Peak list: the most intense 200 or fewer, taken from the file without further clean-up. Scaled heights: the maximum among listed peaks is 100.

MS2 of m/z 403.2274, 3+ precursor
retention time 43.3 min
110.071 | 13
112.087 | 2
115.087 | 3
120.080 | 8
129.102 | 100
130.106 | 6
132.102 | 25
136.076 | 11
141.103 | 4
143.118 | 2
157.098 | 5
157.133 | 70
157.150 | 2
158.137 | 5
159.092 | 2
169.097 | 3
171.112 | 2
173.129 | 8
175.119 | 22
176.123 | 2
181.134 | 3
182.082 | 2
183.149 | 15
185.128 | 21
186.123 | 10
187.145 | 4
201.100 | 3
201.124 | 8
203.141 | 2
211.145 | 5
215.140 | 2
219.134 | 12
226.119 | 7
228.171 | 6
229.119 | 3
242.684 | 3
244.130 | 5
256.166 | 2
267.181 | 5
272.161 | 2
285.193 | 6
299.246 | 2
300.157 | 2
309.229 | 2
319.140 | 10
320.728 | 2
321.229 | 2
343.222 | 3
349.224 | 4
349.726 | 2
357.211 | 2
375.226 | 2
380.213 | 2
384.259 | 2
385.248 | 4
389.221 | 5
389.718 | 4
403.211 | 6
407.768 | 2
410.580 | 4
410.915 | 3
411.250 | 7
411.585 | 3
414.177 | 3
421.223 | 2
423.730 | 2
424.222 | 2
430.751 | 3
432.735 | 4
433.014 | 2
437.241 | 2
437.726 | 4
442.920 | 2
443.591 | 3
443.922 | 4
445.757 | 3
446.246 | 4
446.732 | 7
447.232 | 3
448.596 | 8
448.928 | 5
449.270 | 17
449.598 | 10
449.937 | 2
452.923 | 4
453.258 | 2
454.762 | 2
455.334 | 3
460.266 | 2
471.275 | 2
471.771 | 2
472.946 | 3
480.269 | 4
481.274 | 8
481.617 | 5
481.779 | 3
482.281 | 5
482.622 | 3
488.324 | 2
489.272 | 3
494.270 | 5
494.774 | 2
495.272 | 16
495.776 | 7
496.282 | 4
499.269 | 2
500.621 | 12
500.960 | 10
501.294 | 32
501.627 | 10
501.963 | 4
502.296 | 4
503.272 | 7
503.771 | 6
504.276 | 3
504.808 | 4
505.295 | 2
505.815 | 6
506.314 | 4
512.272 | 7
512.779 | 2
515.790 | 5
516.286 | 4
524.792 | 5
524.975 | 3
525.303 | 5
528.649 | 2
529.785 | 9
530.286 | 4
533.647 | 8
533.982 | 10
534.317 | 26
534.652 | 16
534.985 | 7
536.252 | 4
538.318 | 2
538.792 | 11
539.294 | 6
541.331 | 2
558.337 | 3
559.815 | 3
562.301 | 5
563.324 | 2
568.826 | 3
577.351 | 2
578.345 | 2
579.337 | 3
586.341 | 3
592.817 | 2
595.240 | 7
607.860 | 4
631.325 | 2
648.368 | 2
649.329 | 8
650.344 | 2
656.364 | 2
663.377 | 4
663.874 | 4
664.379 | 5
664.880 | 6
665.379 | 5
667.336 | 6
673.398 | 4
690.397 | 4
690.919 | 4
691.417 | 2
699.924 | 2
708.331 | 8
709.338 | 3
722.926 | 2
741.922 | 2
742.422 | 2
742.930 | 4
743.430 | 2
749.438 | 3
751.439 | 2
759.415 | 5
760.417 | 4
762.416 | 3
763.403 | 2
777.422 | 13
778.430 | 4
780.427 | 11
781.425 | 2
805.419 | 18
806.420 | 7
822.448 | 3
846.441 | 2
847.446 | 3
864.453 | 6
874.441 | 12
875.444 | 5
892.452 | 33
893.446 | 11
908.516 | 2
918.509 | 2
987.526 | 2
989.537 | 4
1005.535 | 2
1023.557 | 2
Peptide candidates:
* ALDKIRYESL, very strong
Calculated monoisotopic mass: 1206.6608 Da; Mass error: -0.4 ppm; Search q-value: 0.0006; Observed mass: 1206.660 Da
Explained peaks:
mz,ion
112.087,Imm-R-17
132.102,y1
136.076,Imm-Y
157.133,a2
158.137,a2+i
185.128,b2
201.124,y2-18
219.134,y2
272.161,a3
300.157,b3
349.224,b6^2
349.726,b6^2+i
357.211,internal LDK
430.751,b7^2
445.757,y7-18^2
446.246,y7-17^2
454.762,y7^2
495.272,b8^2
495.776,b8^2+i
496.282,b8^2+2i
503.272,y8-18^2
503.771,y8-18^2+i
504.276,y8-18^2+2i
512.272,y8^2
529.785,b9-18^2
530.286,b9-18^2+i
538.792,b9^2
539.294,b9^2+i
541.331,b5
559.815,y9-18^2
562.301,internal IRYE
568.826,y9^2
649.329,y5-18
667.336,y5
762.416,y6-18
763.403,y6-17
780.427,y6
781.425,y6+i
908.516,y7
989.537,b8
1005.535,y8-18
1023.557,y8

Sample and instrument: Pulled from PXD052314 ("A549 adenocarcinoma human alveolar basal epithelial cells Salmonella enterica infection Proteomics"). Species listed for the study: Escherichia coli and Homo sapiens. Conditions of this sample: strain: A549; material: cells. The workflow contained no protease digestion step. The instrument in this experiment was Orbitrap Exploris 480; ions were fragmented by HCD.